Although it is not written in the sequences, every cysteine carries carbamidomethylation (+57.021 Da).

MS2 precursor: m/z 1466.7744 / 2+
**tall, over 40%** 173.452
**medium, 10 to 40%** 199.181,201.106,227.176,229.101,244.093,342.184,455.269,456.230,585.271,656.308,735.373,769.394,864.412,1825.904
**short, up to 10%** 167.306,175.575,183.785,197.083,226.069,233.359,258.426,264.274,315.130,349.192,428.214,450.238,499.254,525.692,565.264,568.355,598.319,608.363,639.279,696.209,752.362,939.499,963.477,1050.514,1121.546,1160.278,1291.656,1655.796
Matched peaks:
* 349.19 = y3
* 450.24 = y4
* 565.26 = y5
* 735.37 = y7
* 864.41 = y8
* 963.48 = y9
* 1050.51 = y10
* 1121.55 = y11
* 1291.66 = y13
* 227.18 = b2
* 568.36 = b5
* 199.18 = a2
* 315.13 = int. NEA
* 342.18 = int. IPM
* 428.21 = int. INEA
* 455.27 = int. LIPM
* 456.23 = int. PMIN
* 585.27 = int. PMINE
* 656.31 = int. PMINEA
Peptide: ILIPMINEAIGIYAEGIASVEGIDTAMK (prob. 0.90)
Mods: none | Theoretical neutral mass: 2931.5337 Da | Error: +0.2 ppm | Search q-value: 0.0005 | Source protein: 3-hydroxyacyl-CoA dehydrogenase, NAD binding domain protein (hbd, D5RAC0) | Protein's organism: Fusobacterium nucleatum | Stretches of unproven order: I3-M5, I6-E15, G16-I17, G22-I23, A26-K28

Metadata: Taxonomy: Fusobacterium nucleatum subsp. nucleatum ATCC 23726. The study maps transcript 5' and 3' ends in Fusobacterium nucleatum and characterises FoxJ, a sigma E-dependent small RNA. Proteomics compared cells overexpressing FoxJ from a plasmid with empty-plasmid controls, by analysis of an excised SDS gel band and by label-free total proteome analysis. Recorded for this sample: strain: ATCC 23726; material: cells; genome: NZ_CP028109.1. The digestion used trypsin. The mass spectrometer used was Orbitrap Fusion, with HCD as the fragmentation method.